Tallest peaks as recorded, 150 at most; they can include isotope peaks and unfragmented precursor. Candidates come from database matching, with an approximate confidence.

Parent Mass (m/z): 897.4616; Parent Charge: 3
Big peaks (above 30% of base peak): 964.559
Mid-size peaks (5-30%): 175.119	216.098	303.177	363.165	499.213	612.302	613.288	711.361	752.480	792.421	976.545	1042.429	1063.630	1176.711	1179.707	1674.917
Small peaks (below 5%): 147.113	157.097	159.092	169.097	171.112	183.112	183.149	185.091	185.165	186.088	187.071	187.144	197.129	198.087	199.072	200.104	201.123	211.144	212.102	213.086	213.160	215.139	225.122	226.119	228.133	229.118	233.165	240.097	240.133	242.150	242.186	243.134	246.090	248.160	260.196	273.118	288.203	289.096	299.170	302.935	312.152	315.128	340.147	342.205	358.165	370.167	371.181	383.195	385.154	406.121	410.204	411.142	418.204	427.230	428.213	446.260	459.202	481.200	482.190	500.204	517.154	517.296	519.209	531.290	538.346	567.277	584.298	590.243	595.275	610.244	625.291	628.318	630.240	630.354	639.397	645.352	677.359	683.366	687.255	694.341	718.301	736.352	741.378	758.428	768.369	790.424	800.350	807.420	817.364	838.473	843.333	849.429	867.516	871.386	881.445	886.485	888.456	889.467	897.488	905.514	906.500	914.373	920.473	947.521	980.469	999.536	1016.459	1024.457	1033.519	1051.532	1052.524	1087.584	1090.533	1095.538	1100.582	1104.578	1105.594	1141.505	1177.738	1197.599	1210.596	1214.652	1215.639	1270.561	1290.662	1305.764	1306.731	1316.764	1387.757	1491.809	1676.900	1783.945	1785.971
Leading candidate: GLQC[Carbamidomethyl]MNLAQPSGQELVPDLTHLLR
Posterior probability: 99%
Modifications: carbamidomethylation on C4
Formula: C115H192N34O36S2
Theoretical neutral mass: 2689.3680 Da
Precursor mass error: -1.9 ppm
Observed mass: 2689.363 Da
Stretches of unproven order: G1-L2, N6-L7, A8-Q9, P10-Q13, H21-L22
Marked peaks: int PS-CO 157.10; b(2) 171.11; y(1) 175.12; int PS 185.09; int LV-CO 185.17; int GQ 186.09; int LT-CO 187.14; int VP 197.13; int AQ 200.10; int DL-CO 201.12; int PD 213.09; int LV 213.16; int LT 215.14; int EL-H2O 225.12; int QP 226.12; int NL 228.13; int DL 229.12; int LQ 242.15; int EL 243.13; int MN 246.09; int SGQ 273.12; y(2) 288.20; int QC[Carbamidomethyl] 289.10; b(3) 299.17; int GQE 315.13; int ELV 342.21; int C[Carbamidomethyl]MN 406.12; int NLAQ 427.23; int GQEL 428.21; b(4) 459.20; int PSGQE 499.21; int C[Carbamidomethyl]MNL 519.21; y(4) 538.35; b(5) 590.24; int PSGQEL 612.30; y(5) 639.40; int PDLTHL 677.36; b(6)-NH3 687.26; y(6) 752.48; b(7)-NH3 800.35; b(7) 817.36; y(7) 867.52; b(8)-NH3 871.39; y(8)-NH3 947.52; y(8) 964.56; b(9) 1016.46; y(9) 1063.63; y(10) 1176.71; y(11) 1305.76; y(15) 1674.92; y(16)-NH3 1785.97

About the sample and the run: Sample origin: Cricetulus griseus. The study asks why mutant Chinese hamster ovary cells (CHO-MG) take up less polyamine and resist the polyamine synthesis inhibitor MGBG. Label-free membrane proteomics compared four biological replicates each of wild-type CHO and CHO-MG cells, alongside genome sequencing and knockdown or complementation of ATP13A3. Sample details: strain: CHO cells; material: cells; extract: membrane fraction. The digestion used trypsin. Instrument for these spectra: Q Exactive HF. Peaks come from MaxQuant's processed lists, in which most multiply charged fragments are given as 1+.